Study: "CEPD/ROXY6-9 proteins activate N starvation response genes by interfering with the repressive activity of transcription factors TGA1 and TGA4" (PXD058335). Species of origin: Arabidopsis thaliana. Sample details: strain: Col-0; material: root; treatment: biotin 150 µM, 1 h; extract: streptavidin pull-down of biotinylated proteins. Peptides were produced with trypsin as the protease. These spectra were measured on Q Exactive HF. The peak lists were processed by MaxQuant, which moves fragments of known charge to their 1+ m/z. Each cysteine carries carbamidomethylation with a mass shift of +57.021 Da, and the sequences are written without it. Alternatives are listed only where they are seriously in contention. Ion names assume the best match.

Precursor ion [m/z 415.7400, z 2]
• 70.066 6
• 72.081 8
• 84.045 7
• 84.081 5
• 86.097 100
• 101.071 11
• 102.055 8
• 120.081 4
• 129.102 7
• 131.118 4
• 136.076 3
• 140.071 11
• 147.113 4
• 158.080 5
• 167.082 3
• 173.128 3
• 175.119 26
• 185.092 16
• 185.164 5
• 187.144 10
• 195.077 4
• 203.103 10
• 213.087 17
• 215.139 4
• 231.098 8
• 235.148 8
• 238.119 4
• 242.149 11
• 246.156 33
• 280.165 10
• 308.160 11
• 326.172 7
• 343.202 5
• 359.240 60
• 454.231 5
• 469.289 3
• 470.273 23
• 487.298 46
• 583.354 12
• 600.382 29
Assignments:
175.119,y1
246.156,y2
359.240,y3
487.298,y4
600.382,y5
231.098,b2
469.289,y4-H2O
470.273,y4-NH3
583.354,y5-NH3
213.087,b2-H2O
326.172,b3-H2O
454.231,b4-H2O
102.055,a1
203.103,a2
187.144,internal TL-CO
215.139,internal TL
242.149,internal LQ
84.045,Imm-E-H2O
86.097,Imm-L/I
101.071,Imm-Q
Peptide: ETLQLAR
Confidence: 0.99
Modifications: none
Elemental formula: C35H63N11O12
Theoretical neutral mass: 829.4658 Da
Share of listed intensity explained: 77%
Cleavages seen: 5 of 6